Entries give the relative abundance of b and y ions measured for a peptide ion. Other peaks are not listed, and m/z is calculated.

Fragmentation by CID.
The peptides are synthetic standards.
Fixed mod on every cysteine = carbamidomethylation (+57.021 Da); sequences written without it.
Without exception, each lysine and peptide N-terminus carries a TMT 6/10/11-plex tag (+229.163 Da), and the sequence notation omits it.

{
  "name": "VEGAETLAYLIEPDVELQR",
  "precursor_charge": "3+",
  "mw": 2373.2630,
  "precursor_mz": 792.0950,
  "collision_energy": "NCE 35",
  "peaks": {"303.178": [1, "y2"], "416.262": [3, "y3"], "428.730": [1, "y7++"], "458.281": [1, "b2"], "545.304": [7, "y4"], "549.793": [1, "y9++"], "586.340": [1, "b4"], "606.335": [3, "y10++"], "644.373": [3, "y5"], "687.867": [4, "y11++"], "715.382": [3, "b5"], "723.385": [3, "y12++"], "779.927": [4, "y13++"], "816.430": [2, "b6"], "856.452": [100, "y7"], "929.514": [4, "b7"], "930.491": [2, "y16++"], "985.495": [48, "y8"], "1000.551": [17, "b8"], "1023.523": [1, "y18++"], "1098.579": [23, "y9"], "1163.615": [11, "b9"], "1211.663": [2, "y10"], "1276.699": [3, "b10"], "1389.783": [3, "b11"], "1518.825": [3, "b12"]}
}

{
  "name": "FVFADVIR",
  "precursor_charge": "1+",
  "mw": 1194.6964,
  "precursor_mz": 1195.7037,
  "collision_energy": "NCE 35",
  "peaks": {"377.239": [7, "b1"], "387.271": [17, "y3"], "476.307": [13, "b2"], "502.298": [2, "y4"], "573.336": [1, "y5"], "623.375": [14, "b3"], "694.413": [13, "b4"], "720.404": [3, "y6"], "809.440": [100, "b5"], "819.472": [4, "y7"], "908.508": [71, "b6"], "1021.592": [64, "b7"]}
}

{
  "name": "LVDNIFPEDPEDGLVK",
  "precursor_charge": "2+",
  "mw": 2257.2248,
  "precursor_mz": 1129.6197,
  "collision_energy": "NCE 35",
  "peaks": {"343.254": [2, "b1"], "376.276": [21, "y1"], "442.323": [2, "b2"], "475.344": [5, "y2"], "557.350": [31, "b3"], "588.428": [3, "y3"], "615.824": [2, "y9++"], "645.450": [39, "y4"], "671.393": [18, "b4"], "760.477": [9, "y5"], "784.477": [37, "b5"], "931.545": [45, "b6"], "958.496": [1, "y15++"], "986.572": [100, "y7"], "1028.598": [3, "b7"], "1101.599": [42, "y8"], "1157.640": [8, "b8"], "1230.641": [3, "y9"], "1272.667": [70, "b9"], "1327.694": [40, "y10"], "1474.763": [18, "y11"], "1498.763": [3, "b11"], "1587.847": [3, "y12"], "1613.790": [20, "b12"], "1670.811": [2, "b13"], "1701.890": [10, "y13"], "1783.895": [4, "b14"], "1816.917": [2, "y14"], "1882.964": [8, "b15"], "1915.985": [1, "y15"]}
}

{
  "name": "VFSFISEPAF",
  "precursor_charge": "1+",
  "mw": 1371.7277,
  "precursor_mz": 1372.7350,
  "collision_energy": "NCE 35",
  "peaks": {"476.307": [3, "b2"], "563.339": [8, "b3"], "710.407": [19, "b4"], "823.492": [28, "b5"], "910.524": [17, "b6"], "1039.566": [100, "b7"], "1044.504": [5, "y9"], "1136.619": [5, "b8"], "1207.656": [36, "b9"]}
}